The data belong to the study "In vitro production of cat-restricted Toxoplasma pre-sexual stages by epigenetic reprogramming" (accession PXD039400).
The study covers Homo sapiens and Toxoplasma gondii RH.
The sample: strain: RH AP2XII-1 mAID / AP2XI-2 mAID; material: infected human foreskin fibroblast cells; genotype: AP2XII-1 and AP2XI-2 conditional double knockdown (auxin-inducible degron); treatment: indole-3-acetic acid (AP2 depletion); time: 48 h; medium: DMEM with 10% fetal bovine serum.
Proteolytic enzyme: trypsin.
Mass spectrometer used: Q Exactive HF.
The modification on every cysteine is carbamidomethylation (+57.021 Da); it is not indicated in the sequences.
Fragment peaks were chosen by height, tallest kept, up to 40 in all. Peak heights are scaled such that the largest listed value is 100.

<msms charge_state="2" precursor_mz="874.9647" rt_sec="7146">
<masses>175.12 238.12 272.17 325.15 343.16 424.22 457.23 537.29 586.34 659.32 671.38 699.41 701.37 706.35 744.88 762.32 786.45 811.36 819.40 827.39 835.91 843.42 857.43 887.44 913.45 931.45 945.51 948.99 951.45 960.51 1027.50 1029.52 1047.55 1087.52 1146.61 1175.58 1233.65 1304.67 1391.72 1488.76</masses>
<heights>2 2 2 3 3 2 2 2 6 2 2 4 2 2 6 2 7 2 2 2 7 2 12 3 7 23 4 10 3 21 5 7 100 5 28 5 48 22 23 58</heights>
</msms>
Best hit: IFPSASVSSSSLGGSIPR
Confidence in the match: 99%
Modified residues: none
Calculated monoisotopic mass: 1747.9105 Da
Precursor error: +2.5 ppm
Explained intensity: 75%
Backbone bonds with an ion: 12 of 17
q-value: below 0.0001
Source protein: poly(ADP-ribose) glycohydrolase (BN1205_071960, V4ZDB7)
Position in protein: 183-200
Organism: Toxoplasma gondii
Measured neutral mass: 1747.915 Da
Marked peaks:
| m/z | ion |
|---|---|
| 175.12 | y1 |
| 272.17 | y2 |
| 343.16 | internal-PSAS |
| 586.34 | y6 |
| 699.41 | y7 |
| 744.88 | y16(2+) |
| 786.45 | y8 |
| 960.51 | y10 |
| 1029.52 | y11-18 |
| 1047.55 | y11 |
| 1146.61 | y12 |
| 1233.65 | y13 |
| 1304.67 | y14 |
| 1391.72 | y15 |
| 1488.76 | y16 |